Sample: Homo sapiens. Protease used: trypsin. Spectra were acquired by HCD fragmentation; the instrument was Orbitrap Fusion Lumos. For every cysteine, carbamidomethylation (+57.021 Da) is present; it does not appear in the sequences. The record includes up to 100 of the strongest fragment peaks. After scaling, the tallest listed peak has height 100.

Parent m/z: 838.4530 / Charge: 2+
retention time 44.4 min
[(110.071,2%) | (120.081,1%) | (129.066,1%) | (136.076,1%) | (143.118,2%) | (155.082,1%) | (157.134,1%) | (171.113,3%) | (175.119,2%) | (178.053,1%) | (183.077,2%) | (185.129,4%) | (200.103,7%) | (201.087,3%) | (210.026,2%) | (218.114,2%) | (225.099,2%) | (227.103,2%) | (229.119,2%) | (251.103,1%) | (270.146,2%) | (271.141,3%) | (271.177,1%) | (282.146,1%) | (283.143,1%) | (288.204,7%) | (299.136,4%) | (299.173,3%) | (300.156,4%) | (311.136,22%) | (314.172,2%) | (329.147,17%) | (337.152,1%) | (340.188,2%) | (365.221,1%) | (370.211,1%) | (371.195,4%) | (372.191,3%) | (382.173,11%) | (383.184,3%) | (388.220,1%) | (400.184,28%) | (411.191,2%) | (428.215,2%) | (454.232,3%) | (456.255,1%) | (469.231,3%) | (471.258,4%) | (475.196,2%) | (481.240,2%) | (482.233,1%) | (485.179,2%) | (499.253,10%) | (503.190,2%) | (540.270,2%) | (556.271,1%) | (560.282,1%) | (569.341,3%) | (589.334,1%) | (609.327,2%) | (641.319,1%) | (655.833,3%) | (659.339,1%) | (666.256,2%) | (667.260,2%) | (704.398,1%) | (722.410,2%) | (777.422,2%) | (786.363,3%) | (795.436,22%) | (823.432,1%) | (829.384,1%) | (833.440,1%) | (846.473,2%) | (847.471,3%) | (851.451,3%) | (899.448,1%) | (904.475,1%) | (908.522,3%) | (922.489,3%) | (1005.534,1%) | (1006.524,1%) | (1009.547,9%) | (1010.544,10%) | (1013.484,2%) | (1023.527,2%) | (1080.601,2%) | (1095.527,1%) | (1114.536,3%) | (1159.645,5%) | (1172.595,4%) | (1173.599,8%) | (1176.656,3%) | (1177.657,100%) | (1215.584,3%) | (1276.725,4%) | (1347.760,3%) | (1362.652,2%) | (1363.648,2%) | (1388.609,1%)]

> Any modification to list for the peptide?
Yes - a heavy SILAC label on K16.

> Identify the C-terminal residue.
The residue is lysine (K).

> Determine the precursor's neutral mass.
From (m/z − 1.00728) × 2 we get 1674.891 Da.

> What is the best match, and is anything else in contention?
EAQAVPATLPELEATK[Label:13C(6)15N(2)] - very high, 99%

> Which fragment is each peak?
143.118: AV-CO internal, 171.113: AV internal, 183.077: b2-H2O, 200.103: AQ internal, 201.087: b2, 227.103: PE internal, 270.146: PAT internal, 271.141: AQA internal, 299.173: QAV internal, 311.136: b3-H2O, 314.172: LEA internal, 329.147: b3, 340.188: LPE internal, 370.211: AQAV internal, 372.191: a4, 382.173: b4-H2O, 400.184: b4, 456.255: y4, 469.231: PELE internal, 471.258: a5, 481.240: b5-H2O, 499.253: b5, 540.270: PELEA internal, 569.341: y5, 589.334: y11++, 609.327: PATLPE internal, 641.319: PELEAT internal, 777.422: y7-H2O, 795.436: y7, 908.522: y8, 1080.601: y10, 1159.645: y11-H2O, 1177.657: y11, 1276.725: y12, 1347.760: y13

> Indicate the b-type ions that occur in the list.
b2, b3, b4 and b5.

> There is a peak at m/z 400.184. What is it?
m/z 400.184: b4, the first 4 residues (EAQA), charge 1+.